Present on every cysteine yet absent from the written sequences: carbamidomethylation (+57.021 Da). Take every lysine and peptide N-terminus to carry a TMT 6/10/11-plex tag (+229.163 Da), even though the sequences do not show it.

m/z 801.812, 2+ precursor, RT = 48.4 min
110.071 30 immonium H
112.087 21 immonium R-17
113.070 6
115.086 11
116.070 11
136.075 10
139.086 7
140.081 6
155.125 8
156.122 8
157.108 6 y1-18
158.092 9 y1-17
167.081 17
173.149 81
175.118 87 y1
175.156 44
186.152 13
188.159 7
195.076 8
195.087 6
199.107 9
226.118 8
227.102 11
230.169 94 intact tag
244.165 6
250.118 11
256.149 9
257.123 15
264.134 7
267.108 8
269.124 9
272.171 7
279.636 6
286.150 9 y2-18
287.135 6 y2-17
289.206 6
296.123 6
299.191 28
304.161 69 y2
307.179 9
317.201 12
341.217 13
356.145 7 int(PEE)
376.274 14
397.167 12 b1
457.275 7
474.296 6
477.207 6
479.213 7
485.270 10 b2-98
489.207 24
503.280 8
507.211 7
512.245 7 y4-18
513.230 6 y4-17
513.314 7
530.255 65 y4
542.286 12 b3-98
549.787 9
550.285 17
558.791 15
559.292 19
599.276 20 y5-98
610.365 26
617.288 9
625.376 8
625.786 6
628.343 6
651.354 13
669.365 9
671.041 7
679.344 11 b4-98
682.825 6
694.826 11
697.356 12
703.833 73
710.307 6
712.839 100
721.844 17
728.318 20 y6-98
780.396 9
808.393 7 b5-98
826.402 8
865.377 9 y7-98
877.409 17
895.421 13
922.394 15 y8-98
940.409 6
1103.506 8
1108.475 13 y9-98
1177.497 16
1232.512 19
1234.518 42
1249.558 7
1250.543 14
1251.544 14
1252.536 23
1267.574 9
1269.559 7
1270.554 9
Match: S(+79.97)WGHES(+79.97)PEER
How sure: firm
PTMs: phosphorylation on S1 and phosphorylation on S6 | Chemical formula: C59[13C]4H94N17[15N]O27P2 | Monoisotopic mass: 1601.6116 Da | Cleavages seen: 4 of 9 | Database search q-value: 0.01 | Protein match: G patch domain-containing protein 8 (GPATCH8, Q9UKJ3) | Protein positions: 1009-1018 | Organism: Homo sapiens | Measured neutral mass: 1601.609 Da | Order not shown by the fragments: W2-S6, P7-E8

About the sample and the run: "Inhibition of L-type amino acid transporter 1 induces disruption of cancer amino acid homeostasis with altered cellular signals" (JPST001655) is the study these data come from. Sample origin: Homo sapiens. The sample: material: biliary tract cancer cells; strain: KKU-100; time: 15 min; extract: Fe(III)-IMAC phosphopeptide enrichment. Protein digestion was performed with trypsin. Analysis was carried out on Q Exactive.